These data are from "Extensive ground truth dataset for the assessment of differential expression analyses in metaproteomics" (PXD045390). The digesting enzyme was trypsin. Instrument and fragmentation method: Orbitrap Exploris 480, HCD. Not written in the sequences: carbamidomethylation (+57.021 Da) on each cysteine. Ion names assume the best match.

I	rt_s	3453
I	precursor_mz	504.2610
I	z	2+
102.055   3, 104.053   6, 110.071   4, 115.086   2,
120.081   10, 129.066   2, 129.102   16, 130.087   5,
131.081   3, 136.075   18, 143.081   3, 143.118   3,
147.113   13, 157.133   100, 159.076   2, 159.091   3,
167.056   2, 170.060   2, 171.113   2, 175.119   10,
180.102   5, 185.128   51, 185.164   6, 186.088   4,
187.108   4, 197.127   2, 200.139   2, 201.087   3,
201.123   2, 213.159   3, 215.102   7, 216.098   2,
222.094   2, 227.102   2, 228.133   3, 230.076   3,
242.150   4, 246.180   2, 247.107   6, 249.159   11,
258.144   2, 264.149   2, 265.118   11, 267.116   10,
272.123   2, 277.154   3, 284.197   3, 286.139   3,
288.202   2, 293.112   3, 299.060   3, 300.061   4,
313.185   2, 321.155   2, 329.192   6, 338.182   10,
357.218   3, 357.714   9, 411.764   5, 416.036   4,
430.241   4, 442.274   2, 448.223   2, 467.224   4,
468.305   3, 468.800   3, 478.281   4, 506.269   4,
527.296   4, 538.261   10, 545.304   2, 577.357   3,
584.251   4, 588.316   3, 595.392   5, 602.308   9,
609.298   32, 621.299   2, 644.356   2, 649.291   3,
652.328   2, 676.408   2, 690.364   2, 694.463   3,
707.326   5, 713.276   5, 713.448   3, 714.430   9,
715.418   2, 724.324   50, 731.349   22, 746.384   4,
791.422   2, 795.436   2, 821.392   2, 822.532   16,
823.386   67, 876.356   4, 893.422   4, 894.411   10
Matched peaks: 157.133 a2; 823.386 y7; 185.128 b2; 724.324 y6; 609.298 y5; 136.075 Y immonium; 265.118 internal EY-CO; 538.261 y4; 175.119 y1; 338.182 y2; 215.102 internal VD; 185.164 internal IV-CO; 467.224 y3; 187.108 internal VD-CO; 102.055 E immonium; 284.197 b3; 201.087 internal AE; 286.139 internal VDA; 293.112 internal EY; 143.081 internal AA; 213.159 internal IV; 652.328 b7-H2O; 115.086 internal AA-CO; 321.155 y2-NH3; 272.123 internal AAE
Proposed peptides: {"AIVDAAEYR": "99%"}
Mods: none
Molecular formula: C44H70N12O15
Precursor error: -0.9 ppm
Share of listed intensity explained: 55%
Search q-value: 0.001
Protein: Uncharacterized protein (pRL90280, Q1M8G2)
Protein positions: 78-86
Taxon: Rhizobium johnstonii
Observed mass: 1006.507 Da
Probably mixed in: ALGAVHIVVK, 2+, precursor 503.82. Ions: 147.113 y1; 242.150 b3; 246.180 y2; 313.185 b4; 595.392 y5; 694.463 y6